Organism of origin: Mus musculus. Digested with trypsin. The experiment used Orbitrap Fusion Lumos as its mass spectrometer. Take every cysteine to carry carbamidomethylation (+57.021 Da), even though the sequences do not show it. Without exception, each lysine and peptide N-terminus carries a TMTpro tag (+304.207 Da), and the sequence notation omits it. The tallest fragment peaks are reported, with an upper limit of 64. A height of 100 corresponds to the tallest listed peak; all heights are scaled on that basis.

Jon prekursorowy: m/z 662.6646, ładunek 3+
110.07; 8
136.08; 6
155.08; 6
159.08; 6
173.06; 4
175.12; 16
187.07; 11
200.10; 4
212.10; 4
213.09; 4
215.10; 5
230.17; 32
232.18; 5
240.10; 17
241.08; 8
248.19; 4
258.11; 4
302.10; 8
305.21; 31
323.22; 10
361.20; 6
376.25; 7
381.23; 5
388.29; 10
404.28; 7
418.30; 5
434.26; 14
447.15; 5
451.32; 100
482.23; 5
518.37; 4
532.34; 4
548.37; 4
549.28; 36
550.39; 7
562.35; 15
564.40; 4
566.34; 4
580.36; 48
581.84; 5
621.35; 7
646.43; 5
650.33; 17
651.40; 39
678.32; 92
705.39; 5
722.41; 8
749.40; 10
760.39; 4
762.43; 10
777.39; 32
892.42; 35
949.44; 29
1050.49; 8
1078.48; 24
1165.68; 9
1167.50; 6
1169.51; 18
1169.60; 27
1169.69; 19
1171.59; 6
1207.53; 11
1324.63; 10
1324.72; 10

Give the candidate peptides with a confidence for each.
EDEVDGEEQAEK - secure

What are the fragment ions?
m/z 159.08: internal GE-28
m/z 173.06: internal DG
m/z 187.07: internal GE
m/z 200.10: internal QA
m/z 215.10: internal VD
m/z 240.10: internal EQ-18
m/z 258.11: internal EQ
m/z 302.10: internal DGE
m/z 305.21: whole tag
m/z 381.23: y4-18(2+)
m/z 434.26: b1
m/z 451.32: y1
m/z 549.28: b2
m/z 562.35: y2-18
m/z 580.36: y2
m/z 650.33: a3
m/z 651.40: y3
m/z 678.32: b3
m/z 749.40: a4
m/z 762.43: y4-17
m/z 777.39: b4
m/z 892.42: b5
m/z 949.44: b6
m/z 1050.49: a7
m/z 1078.48: b7
m/z 1207.53: b8

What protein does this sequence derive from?
Craniofacial development protein 1 (Cfdp1, O88271), residues 36 to 47.

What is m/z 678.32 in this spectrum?
That's b3 at m/z 678.32, in other words the first 3 residues (EDE), charge 1+.